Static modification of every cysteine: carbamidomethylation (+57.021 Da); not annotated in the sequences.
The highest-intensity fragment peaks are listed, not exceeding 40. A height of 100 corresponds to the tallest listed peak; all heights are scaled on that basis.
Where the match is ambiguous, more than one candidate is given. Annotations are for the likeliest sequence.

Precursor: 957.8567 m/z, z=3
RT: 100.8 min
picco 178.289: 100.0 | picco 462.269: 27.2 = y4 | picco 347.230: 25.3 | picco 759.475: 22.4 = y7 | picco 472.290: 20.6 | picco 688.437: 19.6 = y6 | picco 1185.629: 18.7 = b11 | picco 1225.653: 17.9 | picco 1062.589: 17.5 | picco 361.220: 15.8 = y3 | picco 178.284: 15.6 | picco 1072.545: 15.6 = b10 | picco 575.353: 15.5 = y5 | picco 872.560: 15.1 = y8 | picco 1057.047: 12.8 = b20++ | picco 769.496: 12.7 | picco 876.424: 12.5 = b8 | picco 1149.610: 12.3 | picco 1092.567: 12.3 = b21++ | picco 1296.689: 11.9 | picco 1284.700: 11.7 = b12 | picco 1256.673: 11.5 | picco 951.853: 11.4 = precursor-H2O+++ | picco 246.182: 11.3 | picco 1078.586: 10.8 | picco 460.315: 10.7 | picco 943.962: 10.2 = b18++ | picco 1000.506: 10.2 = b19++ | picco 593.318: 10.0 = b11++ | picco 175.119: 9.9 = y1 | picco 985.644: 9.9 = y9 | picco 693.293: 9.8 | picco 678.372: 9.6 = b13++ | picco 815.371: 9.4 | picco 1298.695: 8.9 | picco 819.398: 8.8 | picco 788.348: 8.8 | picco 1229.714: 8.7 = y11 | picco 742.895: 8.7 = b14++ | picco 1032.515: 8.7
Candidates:
1) (-17.03)-QPVREPDAPVIVAESADELLALLTSVR: 0.99
Modified residues: cyclisation to pyroglutamate on the N-terminus
Theoretical neutral mass: 2870.5389 Da
Share of listed intensity explained: 46%
Cleavages seen: 15 of 26
Protein match: Bacterial microcompartment shell protein EutK (eutK, P76540)
Protein's organism: Escherichia coli
Residues whose order the peaks leave open: Q1-A8, P9-V10, S15-A16, D17-E18, S25-V26

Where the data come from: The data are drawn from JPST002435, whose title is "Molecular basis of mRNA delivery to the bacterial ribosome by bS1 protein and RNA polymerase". Taxon: Escherichia coli. Conditions of this sample: fraction: peptide SEC fraction 6. Enzyme: trypsin. Tandem mass spectra were obtained on Orbitrap Fusion Lumos by means of HCD fragmentation.